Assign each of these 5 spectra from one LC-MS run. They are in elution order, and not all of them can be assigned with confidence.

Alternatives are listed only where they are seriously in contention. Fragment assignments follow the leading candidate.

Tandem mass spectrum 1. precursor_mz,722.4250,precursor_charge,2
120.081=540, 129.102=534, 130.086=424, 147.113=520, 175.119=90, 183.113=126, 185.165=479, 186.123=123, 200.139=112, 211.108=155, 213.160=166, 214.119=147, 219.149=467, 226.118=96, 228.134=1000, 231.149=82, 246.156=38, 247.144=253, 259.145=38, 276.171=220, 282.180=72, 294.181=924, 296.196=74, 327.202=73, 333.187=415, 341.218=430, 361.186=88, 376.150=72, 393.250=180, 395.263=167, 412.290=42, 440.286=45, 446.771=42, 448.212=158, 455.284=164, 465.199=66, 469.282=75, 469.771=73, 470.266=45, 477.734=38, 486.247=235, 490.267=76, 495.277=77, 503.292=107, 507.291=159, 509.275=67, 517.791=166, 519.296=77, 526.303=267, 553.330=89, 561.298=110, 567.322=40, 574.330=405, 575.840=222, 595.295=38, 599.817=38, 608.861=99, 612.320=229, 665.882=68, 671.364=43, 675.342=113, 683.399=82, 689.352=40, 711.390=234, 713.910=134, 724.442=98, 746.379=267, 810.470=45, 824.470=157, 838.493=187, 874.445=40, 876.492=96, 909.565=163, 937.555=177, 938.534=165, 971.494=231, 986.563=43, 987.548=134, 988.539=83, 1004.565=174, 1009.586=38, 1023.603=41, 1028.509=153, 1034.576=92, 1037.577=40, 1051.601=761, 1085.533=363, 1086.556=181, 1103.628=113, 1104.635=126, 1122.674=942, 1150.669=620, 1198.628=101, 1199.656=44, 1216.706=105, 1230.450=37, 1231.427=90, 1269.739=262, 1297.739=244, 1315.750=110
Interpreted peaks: 120.081 = imm(F) | 129.102 = y(1)-H2O | 130.086 = y(1)-NH3 | 147.113 = y(1) | 185.165 = internal-LV-CO | 186.123 = internal-NV-CO | 200.139 = a(2) | 211.108 = b(2)-NH3 | 213.160 = internal-LV | 214.119 = internal-NV | 219.149 = internal-VF-CO | 228.134 = b(2) | 247.144 = internal-VF | 276.171 = y(2)-H2O | 294.181 = y(2) | 327.202 = internal-NLV | 341.218 = b(3) | 361.186 = internal-NVF | 393.250 = y(3) | 412.290 = a(4) | 440.286 = b(4) | 469.282 = b(8)++ | 490.267 = y(4)-NH3 | 507.291 = y(4) | 517.791 = b(9)-NH3++ | 526.303 = b(9)++ | 567.322 = b(10)-NH3++ | 575.840 = b(10)++ | 608.861 = y(10)++ | 665.882 = y(11)++ | 713.910 = parent-NH3++ | 724.442 = b(6) | 838.493 = b(7) | 909.565 = a(8) | 937.555 = b(8) | 987.548 = y(8)-NH3 | 1004.565 = y(8) | 1023.603 = a(9) | 1034.576 = b(9)-NH3 | 1051.601 = b(9) | 1103.628 = y(9) | 1104.635 = y(9) iso1 | 1122.674 = a(10) | 1150.669 = b(10) | 1216.706 = y(10) | 1269.739 = a(11) | 1297.739 = b(11)
Candidate sequences: {"LNLVQRNVNVFK": "99%"}
Modified residues: none; Formula: C65H110N20O17; Source protein: L-lactate dehydrogenase B chain (LDHB, P07195); Location: 108-119; Species: Homo sapiens

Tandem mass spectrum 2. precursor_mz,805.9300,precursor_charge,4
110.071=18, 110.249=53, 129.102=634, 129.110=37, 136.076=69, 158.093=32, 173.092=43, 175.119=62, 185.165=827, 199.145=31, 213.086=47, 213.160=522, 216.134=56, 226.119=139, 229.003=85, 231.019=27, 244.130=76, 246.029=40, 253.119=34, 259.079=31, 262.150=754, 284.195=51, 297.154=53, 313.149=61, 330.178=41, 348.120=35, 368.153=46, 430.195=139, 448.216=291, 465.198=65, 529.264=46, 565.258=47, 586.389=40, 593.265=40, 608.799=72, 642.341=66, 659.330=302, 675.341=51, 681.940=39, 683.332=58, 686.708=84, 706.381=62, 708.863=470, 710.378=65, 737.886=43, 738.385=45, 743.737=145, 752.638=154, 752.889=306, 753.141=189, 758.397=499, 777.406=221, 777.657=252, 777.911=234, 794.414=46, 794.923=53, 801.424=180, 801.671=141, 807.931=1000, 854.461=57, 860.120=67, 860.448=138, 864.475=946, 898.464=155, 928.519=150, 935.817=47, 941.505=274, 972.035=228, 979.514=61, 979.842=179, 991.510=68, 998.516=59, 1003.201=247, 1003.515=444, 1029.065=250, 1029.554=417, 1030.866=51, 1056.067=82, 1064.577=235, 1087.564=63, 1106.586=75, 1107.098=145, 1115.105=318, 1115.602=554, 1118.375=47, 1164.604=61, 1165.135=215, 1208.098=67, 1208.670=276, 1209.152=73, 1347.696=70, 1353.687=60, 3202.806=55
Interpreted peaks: 136.076 = imm(Y) | 158.093 = y(1)-NH3 | 173.092 = internal-TA | 175.119 = y(1) | 185.165 = a(2) | 199.145 = internal-VV | 213.160 = b(2) | 216.134 = internal-SK | 244.130 = internal-DK | 262.150 = y(2) | 284.195 = b(3) | 330.178 = internal-NSK | 430.195 = internal-ADKD | 448.216 = y(4) | 465.198 = internal-DYSV | 608.799 = y(11)++ | 642.341 = b(6) | 659.330 = y(12)++ | 708.863 = y(13)++ | 737.886 = b(14)-H2O++ | 738.385 = b(14)-H2O++ iso1 | 743.737 = y(21)+++ | 752.638 = y(28)++++ | 752.889 = y(28)++++ iso1 | 753.141 = y(28)++++ iso2 | 758.397 = y(14)++ | 777.406 = y(29)++++ | 777.657 = y(29)++++ iso1 | 777.911 = y(29)++++ iso2 | 794.414 = b(15)-H2O++ | 794.923 = b(15)-NH3++ | 801.424 = parent-NH3++++ | 801.671 = parent-NH3++++ iso1 | 807.931 = y(15)++ | 860.120 = y(24)+++ | 860.448 = y(24)+++ iso1 | 864.475 = y(16)++ | 898.464 = y(25)+++ | 928.519 = y(17)++ | 972.035 = y(18)++ | 979.514 = y(27)+++ | 979.842 = y(27)+++ iso1 | 991.510 = b(9) | 1029.065 = y(19)++ | 1029.554 = b(20)-NH3++ | 1056.067 = y(20)-NH3++ | 1064.577 = y(20)++ | 1106.586 = y(21)-NH3++ | 1115.105 = y(21)++ | 1115.602 = y(21)++ iso1
Candidate sequences: {"IVADKDYSVTANSKIVVVTAGVRQQEGESR at M+1": "85%"}
Modified residues: none; Formula: C137H231N41O48; Source protein: L-lactate dehydrogenase B chain (LDHB, P07195); Location: 78-107; Species: Homo sapiens

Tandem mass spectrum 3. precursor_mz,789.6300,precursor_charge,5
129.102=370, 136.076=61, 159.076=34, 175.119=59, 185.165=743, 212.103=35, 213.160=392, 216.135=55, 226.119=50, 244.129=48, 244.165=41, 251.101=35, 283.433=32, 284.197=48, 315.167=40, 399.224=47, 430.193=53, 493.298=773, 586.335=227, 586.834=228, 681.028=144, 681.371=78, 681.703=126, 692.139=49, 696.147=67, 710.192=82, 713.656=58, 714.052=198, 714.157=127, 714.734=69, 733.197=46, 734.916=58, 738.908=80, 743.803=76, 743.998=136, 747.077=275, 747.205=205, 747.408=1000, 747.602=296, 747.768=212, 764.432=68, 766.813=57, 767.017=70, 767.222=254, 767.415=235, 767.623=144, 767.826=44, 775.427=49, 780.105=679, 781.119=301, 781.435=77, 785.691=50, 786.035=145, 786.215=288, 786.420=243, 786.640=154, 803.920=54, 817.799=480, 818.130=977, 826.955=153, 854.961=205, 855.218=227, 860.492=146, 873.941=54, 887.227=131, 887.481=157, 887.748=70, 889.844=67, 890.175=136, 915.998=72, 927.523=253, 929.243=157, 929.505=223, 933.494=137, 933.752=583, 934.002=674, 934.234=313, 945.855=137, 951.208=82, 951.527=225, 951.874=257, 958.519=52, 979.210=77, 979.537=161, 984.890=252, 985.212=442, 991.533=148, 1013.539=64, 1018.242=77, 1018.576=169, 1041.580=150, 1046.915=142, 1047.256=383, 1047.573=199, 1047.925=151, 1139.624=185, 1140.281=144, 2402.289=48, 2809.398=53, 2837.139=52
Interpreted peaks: 136.076 = imm(Y) | 175.119 = y(1) | 185.165 = a(2) | 213.160 = b(2) | 284.197 = b(3) | 315.167 = internal-ADK | 399.224 = b(4) | 430.193 = internal-ADKD | 493.298 = y(8)++ | 586.335 = y(10)++ | 586.834 = y(10)++ iso1 | 681.028 = y(18)+++ | 714.052 = y(19)+++ | 747.077 = y(20)+++ | 767.017 = y(35)^5 | 767.222 = y(35)^5 iso1 | 780.105 = y(21)+++ | 786.035 = parent-H2O^5 | 786.215 = parent-NH3^5 | 786.420 = parent-NH3^5 iso1 | 803.920 = b(15)++ | 817.799 = y(22)+++ | 818.130 = y(22)+++ iso1 | 860.492 = y(23)+++ | 951.527 = y(26)+++ | 985.212 = y(27)+++ | 1018.242 = y(28)+++ | 1018.576 = y(28)+++ iso1 | 1047.256 = y(29)+++
Candidate sequences: {"IVADKDYSVTAN[+0.9840]SKIVVVTAGVRQQEGESRLNLVQR": "80%"}

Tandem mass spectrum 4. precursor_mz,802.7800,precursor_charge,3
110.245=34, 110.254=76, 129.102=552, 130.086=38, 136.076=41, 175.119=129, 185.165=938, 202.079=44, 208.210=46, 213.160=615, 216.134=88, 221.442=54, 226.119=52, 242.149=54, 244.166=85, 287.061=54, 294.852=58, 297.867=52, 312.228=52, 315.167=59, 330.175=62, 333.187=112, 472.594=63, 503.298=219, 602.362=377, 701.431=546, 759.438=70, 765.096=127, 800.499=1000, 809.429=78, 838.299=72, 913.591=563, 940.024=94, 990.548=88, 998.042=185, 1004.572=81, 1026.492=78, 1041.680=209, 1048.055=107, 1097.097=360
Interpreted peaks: 136.076 = imm(Y) | 175.119 = y(1) | 185.165 = a(2) | 213.160 = b(2) | 216.134 = internal-SK | 312.228 = internal-IVV | 315.167 = internal-ADK | 330.175 = internal-NSK | 503.298 = y(5) | 602.362 = y(6) | 701.431 = y(7) | 800.499 = y(8) | 913.591 = y(9) | 940.024 = y(18)++ | 1041.680 = y(10) | 1097.097 = y(21)++
Candidate sequences: {"IVADKDYSVTANSKIVVVTAGVR at M+1": "65%", "IVADKDYSVTAN[+0.9840]SKIVVVTAGVR": "25%"}
Source protein: L-lactate dehydrogenase B chain (LDHB, P07195); Location: 78-100; Species: Homo sapiens

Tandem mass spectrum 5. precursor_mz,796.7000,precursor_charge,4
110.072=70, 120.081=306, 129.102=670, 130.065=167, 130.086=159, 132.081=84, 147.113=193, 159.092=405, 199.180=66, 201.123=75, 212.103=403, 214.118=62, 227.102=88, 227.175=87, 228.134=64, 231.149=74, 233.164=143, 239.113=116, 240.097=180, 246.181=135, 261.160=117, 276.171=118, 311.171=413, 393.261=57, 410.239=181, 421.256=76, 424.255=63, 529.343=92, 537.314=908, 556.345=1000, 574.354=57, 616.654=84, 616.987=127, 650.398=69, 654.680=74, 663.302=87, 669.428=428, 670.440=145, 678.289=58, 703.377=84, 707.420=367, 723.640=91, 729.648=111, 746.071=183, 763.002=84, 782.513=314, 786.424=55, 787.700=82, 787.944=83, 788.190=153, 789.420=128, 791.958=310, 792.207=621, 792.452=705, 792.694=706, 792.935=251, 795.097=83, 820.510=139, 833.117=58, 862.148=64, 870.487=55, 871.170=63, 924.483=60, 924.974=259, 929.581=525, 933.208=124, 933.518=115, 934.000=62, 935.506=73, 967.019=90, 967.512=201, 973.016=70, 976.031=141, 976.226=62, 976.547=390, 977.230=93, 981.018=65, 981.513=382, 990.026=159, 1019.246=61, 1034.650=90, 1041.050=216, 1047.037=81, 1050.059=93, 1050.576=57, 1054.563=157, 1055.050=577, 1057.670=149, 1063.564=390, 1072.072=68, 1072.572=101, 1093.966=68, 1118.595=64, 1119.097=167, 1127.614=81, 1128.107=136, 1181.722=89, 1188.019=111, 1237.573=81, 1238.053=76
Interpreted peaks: 120.081 = imm(F) | 129.102 = y(1)-H2O | 130.086 = y(1)-NH3 | 147.113 = y(1) | 239.113 = b(2)-H2O | 240.097 = b(2)-NH3 | 246.181 = y(2) | 311.171 = internal-PNV | 410.239 = internal-PNVV | 424.255 = internal-IPNV | 529.343 = y(9)++ | 556.345 = y(5) | 669.428 = y(6) | 782.513 = y(7) | 924.483 = b(16)-H2O++ | 924.974 = b(16)-NH3++ | 929.581 = y(8) | 933.208 = y(24)+++ | 976.226 = y(25)+++ | 981.018 = b(17)-H2O++ | 981.513 = b(17)-NH3++ | 990.026 = b(17)++ | 1054.563 = b(18)-H2O++ | 1055.050 = b(18)-NH3++ | 1057.670 = y(9) | 1063.564 = b(18)++ | 1118.595 = b(19)-H2O++ | 1119.097 = b(19)-NH3++ | 1127.614 = b(19)++ | 1128.107 = b(19)++ iso1
Candidate sequences: {"QQEGESRLNLVQRNVNIFKFIIPNVVK at M+1": "90%"}
Modified residues: none; Formula: C143H236N42O40; Source protein: L-lactate dehydrogenase A chain (LDHA, P00338); Location: 100-126; Species: Homo sapiens

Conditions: Source species: Homo sapiens. Digestion enzyme: trypsin. Tandem mass spectra were obtained by HCD.